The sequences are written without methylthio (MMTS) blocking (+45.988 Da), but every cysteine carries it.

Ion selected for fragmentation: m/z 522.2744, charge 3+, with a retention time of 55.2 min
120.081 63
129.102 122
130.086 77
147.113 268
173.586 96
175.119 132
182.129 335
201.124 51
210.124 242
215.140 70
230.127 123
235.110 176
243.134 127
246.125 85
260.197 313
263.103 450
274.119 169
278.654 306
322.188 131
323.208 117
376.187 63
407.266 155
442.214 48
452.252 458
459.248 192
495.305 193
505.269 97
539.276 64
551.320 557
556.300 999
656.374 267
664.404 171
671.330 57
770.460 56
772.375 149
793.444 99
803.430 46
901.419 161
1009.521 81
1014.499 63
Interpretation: QVIE(-h2o)VLETDPHFR
P(correct): 75%
Explained peaks: F immonium (120.081); y1 (175.119); b2-H2O (210.124); LE-CO internal (215.140); y3²⁺ (230.127); LE internal (243.134); y4²⁺ (278.654); y2 (322.188); b3-H2O (323.208); b4 (452.252); y3 (459.248); y4-NH3 (539.276); b5 (551.320); y4 (556.300); b6 (664.404); y5 (671.330); y6 (772.375); b7 (793.444); y7 (901.419); b9 (1009.521); y8 (1014.499)

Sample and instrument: Species sampled: Mus musculus. The sample: material: lacrimal gland; strain: BALB/c; health: healthy control; time: 38 weeks of age; extract: urea lysate, S-Trap tryptic digest. Digestion of the proteins employed trypsin. How were the spectra acquired? On Orbitrap Fusion ETD, using HCD.